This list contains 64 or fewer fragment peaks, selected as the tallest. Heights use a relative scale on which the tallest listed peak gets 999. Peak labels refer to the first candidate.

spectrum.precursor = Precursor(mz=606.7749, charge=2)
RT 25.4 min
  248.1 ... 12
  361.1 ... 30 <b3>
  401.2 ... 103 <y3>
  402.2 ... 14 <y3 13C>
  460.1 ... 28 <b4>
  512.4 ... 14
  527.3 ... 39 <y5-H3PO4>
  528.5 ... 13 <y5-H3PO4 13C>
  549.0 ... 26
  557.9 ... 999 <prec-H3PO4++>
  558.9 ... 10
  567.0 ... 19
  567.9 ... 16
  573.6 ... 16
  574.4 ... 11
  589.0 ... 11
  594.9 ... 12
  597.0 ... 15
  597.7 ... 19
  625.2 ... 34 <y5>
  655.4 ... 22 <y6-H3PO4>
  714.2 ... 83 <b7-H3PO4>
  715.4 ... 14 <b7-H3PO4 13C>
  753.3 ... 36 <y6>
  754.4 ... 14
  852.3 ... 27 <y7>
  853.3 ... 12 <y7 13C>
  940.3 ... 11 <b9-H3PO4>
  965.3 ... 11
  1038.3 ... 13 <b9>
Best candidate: SC[+57.0215]LVKGS[+79.9663]PER
Confidence: 99%
Modifications: carbamidomethylation on C2 and phosphorylation on S7
Theoretical neutral mass: 1211.5370 Da
Cleavages seen: 5 of 9
Taxon: Mus musculus
Observed mass: 1211.535 Da
Order taken from the database: S1-L3, G6-S7, P8-E9

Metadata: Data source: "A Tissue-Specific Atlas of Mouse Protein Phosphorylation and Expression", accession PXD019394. Sample: Mus musculus. Sample conditions: run type: fraction series; material: testis; extract: phosphopeptides, SCX-IMAC enrichment; fraction: 10. Enzymatic digestion was performed using trypsin. Acquisition details: instrument LTQ Orbitrap, fragmentation CID. Fragments were measured at unit resolution, so match them within 0.5 m/z.